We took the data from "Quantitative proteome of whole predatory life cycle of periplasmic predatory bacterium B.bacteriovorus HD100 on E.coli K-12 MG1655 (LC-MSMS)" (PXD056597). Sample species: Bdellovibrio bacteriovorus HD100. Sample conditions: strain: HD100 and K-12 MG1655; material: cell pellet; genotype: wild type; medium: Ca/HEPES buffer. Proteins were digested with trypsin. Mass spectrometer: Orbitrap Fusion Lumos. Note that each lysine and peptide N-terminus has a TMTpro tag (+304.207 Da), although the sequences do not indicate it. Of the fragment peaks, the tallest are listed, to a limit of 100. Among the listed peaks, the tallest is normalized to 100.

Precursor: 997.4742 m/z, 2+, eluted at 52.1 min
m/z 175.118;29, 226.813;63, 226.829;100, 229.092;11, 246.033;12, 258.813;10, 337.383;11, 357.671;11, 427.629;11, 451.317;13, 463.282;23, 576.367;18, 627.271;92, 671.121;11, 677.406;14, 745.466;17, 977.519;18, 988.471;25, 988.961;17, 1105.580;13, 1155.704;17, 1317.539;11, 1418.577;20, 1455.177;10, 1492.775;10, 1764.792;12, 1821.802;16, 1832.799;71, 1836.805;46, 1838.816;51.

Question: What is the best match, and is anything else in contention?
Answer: GTLTNGEQFDSSYDR
Match probability: 99%

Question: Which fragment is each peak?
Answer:
* 175.12 = y1
* 463.28 = b2
* 576.37 = b3
* 627.27 = y5
* 677.41 = b4
* 977.52 = b7
* 988.47 = prec-H2O^2
* 988.96 = prec-NH3^2
* 1105.58 = b8
* 1317.54 = y11
* 1418.58 = y12

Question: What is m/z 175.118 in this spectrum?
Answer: The ion at m/z 175.118 is y1, corresponding to the last residue (R), charge 1+.

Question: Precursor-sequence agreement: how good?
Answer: m/z (calc) = 997.4748; error = -0.6 ppm.